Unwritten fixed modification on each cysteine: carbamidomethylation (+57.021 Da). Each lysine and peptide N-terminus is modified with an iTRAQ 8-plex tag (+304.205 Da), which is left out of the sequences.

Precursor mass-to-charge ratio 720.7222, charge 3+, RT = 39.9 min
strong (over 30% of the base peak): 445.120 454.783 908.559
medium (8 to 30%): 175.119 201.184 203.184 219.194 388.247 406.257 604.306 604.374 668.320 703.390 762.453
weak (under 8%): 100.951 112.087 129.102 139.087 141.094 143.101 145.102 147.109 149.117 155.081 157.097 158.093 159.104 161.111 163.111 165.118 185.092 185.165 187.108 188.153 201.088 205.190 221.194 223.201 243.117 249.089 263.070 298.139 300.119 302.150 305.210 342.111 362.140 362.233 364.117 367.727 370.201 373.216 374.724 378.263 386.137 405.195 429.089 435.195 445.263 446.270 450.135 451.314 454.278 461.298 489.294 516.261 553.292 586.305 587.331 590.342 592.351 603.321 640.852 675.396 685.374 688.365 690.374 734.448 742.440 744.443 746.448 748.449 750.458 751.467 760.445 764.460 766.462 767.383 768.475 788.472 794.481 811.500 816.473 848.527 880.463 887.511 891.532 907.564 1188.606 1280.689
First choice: TM(ox)DVIAEGDPGFKR, 0.99
Mods: oxidation on M2 | Formula: C80[13C]14H154N24[15N]2O29S | Error: -2.7 ppm | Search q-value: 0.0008 | Observed mass: 2159.145 Da
Fragment ions: 454.783 -> y5++, 908.559 -> y5, 175.119 -> y1, 668.320 -> b3, 703.390 -> b4-CH4SO, 406.257 -> b1, 446.270 -> y5-NH3++, 816.473 -> b5-CH4SO, 891.532 -> y5-NH3, 767.383 -> b4, 305.210 -> cleaved tag, 734.448 -> int PGFK, 302.150 -> int PGF, 489.294 -> b2-CH4SO, 811.500 -> y4, 1188.606 -> b9-CH4SO, 112.087 -> R-NH3 immonium, 1280.689 -> y9, 158.093 -> y1-NH3, 887.511 -> b6-CH4SO, 553.292 -> b2, 794.481 -> y4-NH3, 640.852 -> y9++, 880.463 -> b5, 378.263 -> a1, 362.140 -> int M(ox)DV

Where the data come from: Sample: Rattus rattus. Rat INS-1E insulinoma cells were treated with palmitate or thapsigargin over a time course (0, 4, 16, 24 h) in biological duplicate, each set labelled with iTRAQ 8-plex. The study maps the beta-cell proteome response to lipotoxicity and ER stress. The sample: material: INS-1E insulinoma cells; strain: INS-1E. Protease for the digest: trypsin. These are HCD spectra acquired on LTQ Orbitrap Velos.